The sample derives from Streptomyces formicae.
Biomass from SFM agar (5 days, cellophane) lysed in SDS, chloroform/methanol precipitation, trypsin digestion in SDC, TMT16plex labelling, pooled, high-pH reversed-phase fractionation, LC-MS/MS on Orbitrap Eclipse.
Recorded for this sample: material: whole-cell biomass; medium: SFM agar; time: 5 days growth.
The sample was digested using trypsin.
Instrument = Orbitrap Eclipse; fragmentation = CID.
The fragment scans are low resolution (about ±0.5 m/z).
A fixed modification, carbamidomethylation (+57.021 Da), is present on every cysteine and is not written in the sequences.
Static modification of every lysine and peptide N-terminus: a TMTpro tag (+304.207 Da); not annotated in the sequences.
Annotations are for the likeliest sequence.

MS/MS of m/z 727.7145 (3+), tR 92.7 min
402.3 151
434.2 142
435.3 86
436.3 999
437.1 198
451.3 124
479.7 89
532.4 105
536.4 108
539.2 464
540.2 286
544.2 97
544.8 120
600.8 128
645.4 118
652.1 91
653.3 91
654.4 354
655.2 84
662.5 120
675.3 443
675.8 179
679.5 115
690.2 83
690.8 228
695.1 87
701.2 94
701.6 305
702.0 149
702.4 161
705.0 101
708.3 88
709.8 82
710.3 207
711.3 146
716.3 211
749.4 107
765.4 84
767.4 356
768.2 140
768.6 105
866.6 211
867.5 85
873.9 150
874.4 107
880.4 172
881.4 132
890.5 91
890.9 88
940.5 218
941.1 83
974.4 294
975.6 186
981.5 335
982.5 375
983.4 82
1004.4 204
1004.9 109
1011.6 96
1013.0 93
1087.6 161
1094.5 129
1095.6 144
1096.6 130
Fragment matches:
| m/z | ion |
|---|---|
| 402.3 | y3 +VQR |
| 539.2 | y4 +H |
| 654.4 | y5 +D |
| 767.4 | y6 +L |
| 866.6 | y7 +V |
| 981.5 | y8 +D |
| 1094.5 | y9 +L |
| 873.9 | y16(2+) |
| 436.3 | b1 +M |
| 974.4 | b7 |
| 1087.6 | b8 +L |
| 544.2 | b8(2+) |
| 600.8 | b9(2+) +L |
| 890.5 | b14(2+) |
| 749.4 | y6-18 |
| 437.1 | b1+i |
| 655.2 | y5+i |
| 768.2 | y6+i |
| 867.5 | y7+i |
| 975.6 | b7+i |
Possible peptides:
1) MPGPDGDLLDVLDHVQR (0.99)
Modified residues: only the fixed ones | Formula: C88[13C]7H154N24[15N]2O30S | Precursor error: -0.2 ppm | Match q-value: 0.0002 | Protein: Putative membrane protein (KY5_5094c, A0A291QES8) | Protein's organism: Streptomyces formicae | Stretches of unproven order: P2-D7, V15-R17